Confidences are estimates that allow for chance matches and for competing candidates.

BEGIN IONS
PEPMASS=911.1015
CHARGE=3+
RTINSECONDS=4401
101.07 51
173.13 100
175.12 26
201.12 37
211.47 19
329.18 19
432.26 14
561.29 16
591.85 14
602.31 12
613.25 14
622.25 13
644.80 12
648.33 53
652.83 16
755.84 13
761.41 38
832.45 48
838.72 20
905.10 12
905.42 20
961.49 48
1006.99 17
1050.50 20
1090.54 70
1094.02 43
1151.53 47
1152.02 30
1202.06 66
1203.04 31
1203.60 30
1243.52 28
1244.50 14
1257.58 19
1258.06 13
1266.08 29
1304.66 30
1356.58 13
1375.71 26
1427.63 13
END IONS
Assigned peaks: 175.12 -> y1; 432.26 -> y3; 561.29 -> y4; 648.33 -> y5; 761.41 -> y6; 832.45 -> y7; 961.49 -> y8; 1090.54 -> y9; 1203.60 -> y10; 602.31 -> y10²⁺; 1304.66 -> y11; 652.83 -> y11²⁺; 1375.71 -> y12; 1006.99 -> y18²⁺; 1050.50 -> y19²⁺; 1094.02 -> y20²⁺; 1151.53 -> y21²⁺; 1202.06 -> y22²⁺; 1266.08 -> y23²⁺; 201.12 -> b2; 329.18 -> b3; 1243.52 -> b12; 1356.58 -> b13; 1427.63 -> b14; 1257.58 -> y23-NH3²⁺; 173.13 -> a2; 905.10 -> p-H2O³⁺; 905.42 -> p-NH3³⁺; 101.07 -> immonium Q; 1152.02 -> y21²⁺ M+1; 1244.50 -> b12 M+1; 1258.06 -> y23-NH3²⁺ M+1
Top hit: SLQTDSSNTDTALATLEEALSEKER with a sodium ion in place of a proton (+21.982 Da) (unlocalised), probability 90%

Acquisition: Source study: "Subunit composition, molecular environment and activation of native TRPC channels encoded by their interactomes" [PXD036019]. The study covers Mus musculus and Rattus norvegicus. Sample details: material: brain plasma membrane-enriched fraction; genotype: TRPC1 knockout; treatment: affinity purification with anti-TRPC1 antibodies (1A+1B); extract: solubilised in ComplexioLyte CL-91. The proteins underwent trypsin digestion.